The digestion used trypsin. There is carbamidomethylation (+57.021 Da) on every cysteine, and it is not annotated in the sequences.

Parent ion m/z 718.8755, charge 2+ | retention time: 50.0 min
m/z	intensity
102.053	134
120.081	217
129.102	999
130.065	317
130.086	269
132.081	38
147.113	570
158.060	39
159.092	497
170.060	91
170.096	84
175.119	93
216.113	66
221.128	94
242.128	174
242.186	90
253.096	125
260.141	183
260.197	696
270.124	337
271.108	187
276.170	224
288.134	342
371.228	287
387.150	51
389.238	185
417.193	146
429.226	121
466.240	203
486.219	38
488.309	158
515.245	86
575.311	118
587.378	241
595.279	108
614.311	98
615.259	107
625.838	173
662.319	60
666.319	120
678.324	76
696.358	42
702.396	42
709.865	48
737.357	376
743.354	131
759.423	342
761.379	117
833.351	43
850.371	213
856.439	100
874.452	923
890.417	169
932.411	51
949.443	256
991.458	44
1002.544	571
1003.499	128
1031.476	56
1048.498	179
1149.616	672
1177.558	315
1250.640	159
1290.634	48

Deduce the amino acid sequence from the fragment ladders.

Precursor neutral mass is 1435.736 Da (m/z 718.8755, charge state 2+).

Series: y; read from: C-terminus; start: water plus a proton (19.018):
y1 147.113: +128.095 = K
y2 260.197: +113.084 = L/I
y3 389.238: +129.041 = E
y4 488.309: +99.071 = V
y5 587.378: +99.069 = V
y6 702.396: +115.018 = D
y7 759.423: +57.027 = G
y8 874.452: +115.029 = D
y9 1002.544: +128.092 = K
y10 1149.616: +147.072 = F
Step from the final y ion to the whole peptide (MH+): 287.13 = a gap that could be M + R, or T + W

b series, read from the N-terminus, beginning at a proton (1.007):
b2 288.134: +287.127 = a gap that could be M + R, or T + W
b(n) 678.324: +390.190 = an unresolved gap
b(n) 850.371: +172.047 = a gap that could be D + G
b(n) 949.443: +99.072 = V
b(n) 1048.498: +99.055 = V
b(n) 1177.558: +129.060 = E
b(n) 1290.634: +113.076 = L/I
Interval from the last b ion to the full peptide (MH+ less H2O): 128.10 = K

The steps fix {287.127}FKDGDVVELK, where a mass stands for residues that they leave open. Each L may be isoleucine.

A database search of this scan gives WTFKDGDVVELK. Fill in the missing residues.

287.127 = WT (calculated 287.127)
Peptide mass: 1435.735 Da (calculated).

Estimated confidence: confident
Fragment ions: immonium F (120.08) | y1-H2O (129.10) | y1-NH3 (130.09) | y1 (147.11) | immonium W (159.09) | y2-H2O (242.19) | a2 (260.14) | y2 (260.20) | b2-H2O (270.12) | int FK (276.17) | b2 (288.13) | y3-H2O (371.23) | int DGDV (387.15) | y3 (389.24) | b3-H2O (417.19) | y4 (488.31) | y10²⁺ (575.31) | y5 (587.38) | y11²⁺ (625.84) | b5 (678.32) | y6 (702.40) | prec-H2O²⁺ (709.87) | y7 (759.42) | b7-NH3 (833.35) | b7 (850.37) | y8-H2O (856.44) | y8 (874.45) | b8-NH3 (932.41) | b8 (949.44) | y9 (1002.54) | b9-NH3 (1031.48) | b9 (1048.50) | y10 (1149.62) | b10 (1177.56) | b11 (1290.63)